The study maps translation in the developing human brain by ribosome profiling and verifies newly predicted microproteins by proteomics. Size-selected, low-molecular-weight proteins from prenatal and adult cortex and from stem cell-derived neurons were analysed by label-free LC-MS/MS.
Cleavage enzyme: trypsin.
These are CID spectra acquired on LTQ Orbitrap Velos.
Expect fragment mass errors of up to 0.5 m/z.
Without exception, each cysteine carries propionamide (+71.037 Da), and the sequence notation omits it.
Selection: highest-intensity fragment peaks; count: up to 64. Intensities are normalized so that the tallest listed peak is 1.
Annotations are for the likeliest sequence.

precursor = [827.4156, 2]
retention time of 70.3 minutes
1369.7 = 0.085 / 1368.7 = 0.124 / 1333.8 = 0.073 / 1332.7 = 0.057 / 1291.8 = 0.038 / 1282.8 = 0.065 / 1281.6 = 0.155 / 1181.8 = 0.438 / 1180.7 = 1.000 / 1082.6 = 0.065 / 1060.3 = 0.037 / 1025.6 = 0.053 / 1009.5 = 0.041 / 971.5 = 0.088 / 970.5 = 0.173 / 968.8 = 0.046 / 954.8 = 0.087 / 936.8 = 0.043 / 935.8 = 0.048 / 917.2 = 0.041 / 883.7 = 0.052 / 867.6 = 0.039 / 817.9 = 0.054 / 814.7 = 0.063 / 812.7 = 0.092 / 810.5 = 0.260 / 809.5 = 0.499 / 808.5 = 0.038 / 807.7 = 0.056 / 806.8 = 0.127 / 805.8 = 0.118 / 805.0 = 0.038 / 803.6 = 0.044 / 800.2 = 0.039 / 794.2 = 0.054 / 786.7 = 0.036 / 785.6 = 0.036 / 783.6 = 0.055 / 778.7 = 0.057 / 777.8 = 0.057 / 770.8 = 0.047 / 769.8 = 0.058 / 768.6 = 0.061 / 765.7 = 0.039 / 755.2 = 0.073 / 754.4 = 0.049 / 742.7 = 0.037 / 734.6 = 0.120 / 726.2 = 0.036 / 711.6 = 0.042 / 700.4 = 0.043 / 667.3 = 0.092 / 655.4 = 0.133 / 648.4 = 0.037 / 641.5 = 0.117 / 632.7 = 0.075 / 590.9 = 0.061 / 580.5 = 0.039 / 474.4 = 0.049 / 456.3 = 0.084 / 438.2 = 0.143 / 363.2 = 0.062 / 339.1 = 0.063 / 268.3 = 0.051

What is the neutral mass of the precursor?
1652.817 Da, found by subtracting 1.00728 from the m/z and multiplying the difference by 2.

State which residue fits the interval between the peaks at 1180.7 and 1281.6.
Peak-to-peak difference 100.9; matches threonine (T), residue mass 101.0.

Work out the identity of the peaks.
363.2 → y3
655.4 → y5
754.4 → y6
970.5 → y8
1180.7 → y10
590.9 → y10++
1281.6 → y11
641.5 → y11++
1368.7 → y12
734.6 → y13++
1291.8 → b12
268.3 → b3-H2O
456.3 → b5-H2O
971.5 → y8 13C
1181.8 → y10 13C
1369.7 → y12 13C

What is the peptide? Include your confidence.
VSVSTPISEVYESEK
Confidence: near certain

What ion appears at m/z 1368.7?
That peak, m/z 1368.7, is y12: the last 12 residues (STPISEVYESEK), charge 1+.

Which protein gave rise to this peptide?
Microtubule-associated protein 1 light chain 3 beta 2 (MAP1LC3B2, A6NCE7), residues 89 to 103 (shared; other genes: 1).